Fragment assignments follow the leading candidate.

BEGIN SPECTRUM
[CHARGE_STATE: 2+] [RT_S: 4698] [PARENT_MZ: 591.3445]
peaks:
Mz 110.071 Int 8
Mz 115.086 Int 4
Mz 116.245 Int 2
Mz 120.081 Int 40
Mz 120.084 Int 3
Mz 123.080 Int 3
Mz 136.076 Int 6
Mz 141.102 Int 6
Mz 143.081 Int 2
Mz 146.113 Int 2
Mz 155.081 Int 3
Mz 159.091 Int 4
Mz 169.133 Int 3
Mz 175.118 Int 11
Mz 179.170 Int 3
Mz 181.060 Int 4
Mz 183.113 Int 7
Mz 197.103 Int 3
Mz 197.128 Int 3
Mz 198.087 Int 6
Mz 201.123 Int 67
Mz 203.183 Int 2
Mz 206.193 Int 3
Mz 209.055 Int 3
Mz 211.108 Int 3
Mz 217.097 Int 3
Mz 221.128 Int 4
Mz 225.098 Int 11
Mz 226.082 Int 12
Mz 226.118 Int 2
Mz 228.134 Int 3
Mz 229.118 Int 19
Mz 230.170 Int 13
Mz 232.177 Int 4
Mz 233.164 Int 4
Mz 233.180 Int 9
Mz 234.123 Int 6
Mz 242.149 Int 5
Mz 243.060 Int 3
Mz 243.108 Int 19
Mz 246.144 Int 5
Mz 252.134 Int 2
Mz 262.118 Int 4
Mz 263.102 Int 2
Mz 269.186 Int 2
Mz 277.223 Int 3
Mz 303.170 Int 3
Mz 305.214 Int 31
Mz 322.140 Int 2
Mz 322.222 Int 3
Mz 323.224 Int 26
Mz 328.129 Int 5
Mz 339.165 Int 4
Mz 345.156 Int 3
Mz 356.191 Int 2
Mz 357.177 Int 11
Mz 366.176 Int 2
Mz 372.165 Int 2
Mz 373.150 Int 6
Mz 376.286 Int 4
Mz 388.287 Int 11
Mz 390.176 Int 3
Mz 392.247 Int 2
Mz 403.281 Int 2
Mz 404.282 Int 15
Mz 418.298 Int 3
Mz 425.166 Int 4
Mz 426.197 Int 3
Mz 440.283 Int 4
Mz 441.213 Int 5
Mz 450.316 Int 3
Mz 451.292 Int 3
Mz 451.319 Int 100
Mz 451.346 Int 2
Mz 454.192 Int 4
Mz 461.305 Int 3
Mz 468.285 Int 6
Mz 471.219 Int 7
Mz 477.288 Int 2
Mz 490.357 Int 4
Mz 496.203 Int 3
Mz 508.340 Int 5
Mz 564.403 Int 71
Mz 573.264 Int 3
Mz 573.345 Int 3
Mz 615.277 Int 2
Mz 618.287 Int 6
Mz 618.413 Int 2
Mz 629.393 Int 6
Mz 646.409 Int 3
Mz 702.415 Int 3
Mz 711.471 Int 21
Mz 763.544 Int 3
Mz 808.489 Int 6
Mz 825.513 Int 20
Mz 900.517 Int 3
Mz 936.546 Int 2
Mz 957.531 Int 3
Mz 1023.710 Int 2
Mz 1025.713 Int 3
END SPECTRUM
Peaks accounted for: 451.319 is y1 +K[TMTpro]; 564.403 is y2 +L; 711.471 is y3 +F; 825.513 is y4 +N; 477.288 is y5++ +Q; 229.118 is b2 +DL; 357.177 is b3 +Q; 471.219 is b4 +N; 618.287 is b5 +F; 808.489 is y4-NH3; 936.546 is y5-NH3; 211.108 is b2-H2O; 339.165 is b3-H2O; 454.192 is b4-NH3; 201.123 is a2; 234.123 is internal-NF-CO; 242.149 is internal-LQ; 243.108 is internal-QN; 262.118 is internal-NF; 356.191 is internal-LQN; 390.176 is internal-QNF; 120.081 is F immonium; 305.214 is tag ion
Candidate: DLQNFLK[TMTpro], 0.95
Mods: a TMTpro tag on K7; Monoisotopic mass: 1180.6777 Da; Mass error: -2.7 ppm; Cleavages seen: 5 of 6; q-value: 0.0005; From protein: Protein S100-A9 (S100A9, P06702); Location: 44-50; Protein's organism: Homo sapiens; Measured neutral mass: 1180.674 Da; Order taken from the database: D1-L2

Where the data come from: Sample organism: Homo sapiens. Digestion was done with trypsin. The mass spectrometer used was Orbitrap Exploris 480, with HCD as the fragmentation method.